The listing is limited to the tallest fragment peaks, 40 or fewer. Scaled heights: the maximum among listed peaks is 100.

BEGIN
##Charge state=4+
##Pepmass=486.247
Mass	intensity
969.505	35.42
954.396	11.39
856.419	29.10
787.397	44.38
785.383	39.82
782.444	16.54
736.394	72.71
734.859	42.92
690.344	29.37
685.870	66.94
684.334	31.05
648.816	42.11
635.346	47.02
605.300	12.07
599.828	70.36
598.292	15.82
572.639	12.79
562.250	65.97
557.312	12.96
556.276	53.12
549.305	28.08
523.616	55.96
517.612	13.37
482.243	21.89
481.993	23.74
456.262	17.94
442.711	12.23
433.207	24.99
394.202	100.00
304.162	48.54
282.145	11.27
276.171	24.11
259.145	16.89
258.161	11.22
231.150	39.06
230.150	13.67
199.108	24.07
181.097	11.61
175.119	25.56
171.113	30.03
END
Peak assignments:
* 175.12 = y1
* 304.16 = y2
* 433.21 = y3
* 562.25 = y4
* 690.34 = y5
* 787.40 = y6
* 394.20 = y6²⁺
* 954.40 = y7
* 598.29 = y9²⁺
* 648.82 = y10²⁺
* 684.33 = y11²⁺
* 734.86 = y12²⁺
* 785.38 = y13²⁺
* 556.28 = y14³⁺
* 605.30 = y15³⁺
* 276.17 = b2
* 856.42 = y7-H3PO4
* 969.51 = y8-H3PO4
* 549.31 = y9-H3PO4²⁺
* 599.83 = y10-H3PO4²⁺
* 635.35 = y11-H3PO4²⁺
* 685.87 = y12-H3PO4²⁺
* 736.39 = y13-H3PO4²⁺
* 258.16 = b2-H2O
* 259.15 = b2-NH3
* 456.26 = b4-H2O
* 557.31 = b5-H2O
* 481.99 = parent-NH3⁴⁺
* 171.11 = internal PT-CO
* 181.10 = internal PT-H2O
* 199.11 = internal PT
* 230.15 = internal TK
* 482.24 = parent-NH3⁴⁺ isotope
Putative peptide: KFPTTATKIS[Phospho]PKEEER
Certainty: 0.99
Explained intensity: 88%; Backbone bonds with an ion: 14 of 15

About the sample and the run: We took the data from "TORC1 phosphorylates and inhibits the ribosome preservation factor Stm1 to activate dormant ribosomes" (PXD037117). Organisms in this study: Saccharomyces cerevisiae and Homo sapiens. Sample details: extract: phosphopeptides (Fe(III)-IMAC enrichment). Data acquired on Orbitrap Fusion Lumos.